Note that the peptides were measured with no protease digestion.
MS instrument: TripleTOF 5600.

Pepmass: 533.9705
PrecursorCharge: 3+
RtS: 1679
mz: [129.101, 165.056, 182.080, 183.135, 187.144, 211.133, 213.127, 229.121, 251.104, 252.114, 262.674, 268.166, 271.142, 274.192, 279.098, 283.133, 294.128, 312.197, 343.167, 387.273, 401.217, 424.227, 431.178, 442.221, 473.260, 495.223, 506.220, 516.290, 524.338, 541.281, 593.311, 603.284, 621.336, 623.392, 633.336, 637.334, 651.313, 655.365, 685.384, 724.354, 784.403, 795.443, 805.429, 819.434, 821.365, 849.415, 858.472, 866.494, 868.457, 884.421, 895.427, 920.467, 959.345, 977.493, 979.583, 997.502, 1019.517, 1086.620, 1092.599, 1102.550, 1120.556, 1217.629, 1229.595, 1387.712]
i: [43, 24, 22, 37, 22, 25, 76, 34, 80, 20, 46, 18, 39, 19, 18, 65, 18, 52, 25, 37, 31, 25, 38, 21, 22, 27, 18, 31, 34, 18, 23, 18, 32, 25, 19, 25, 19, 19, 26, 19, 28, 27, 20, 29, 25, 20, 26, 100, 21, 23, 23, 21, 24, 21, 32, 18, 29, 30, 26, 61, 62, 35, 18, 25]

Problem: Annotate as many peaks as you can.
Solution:
* 866.49 = y8
* 251.10 = a2
* 312.20 = y5++
* 262.67 = y4++
* 387.27 = y3
* 524.34 = y4
* 621.34 = b5
* 979.58 = y9
* 795.44 = y7
* 623.39 = y5
* 977.49 = b9
* 274.19 = y2
* 279.10 = b2

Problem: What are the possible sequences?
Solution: DYLKTLAGDVHIVR
Confidence: almost certain

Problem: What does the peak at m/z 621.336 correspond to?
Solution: mz=621.336; ion=b5; description=the first 5 residues (DYLKT), charge 1+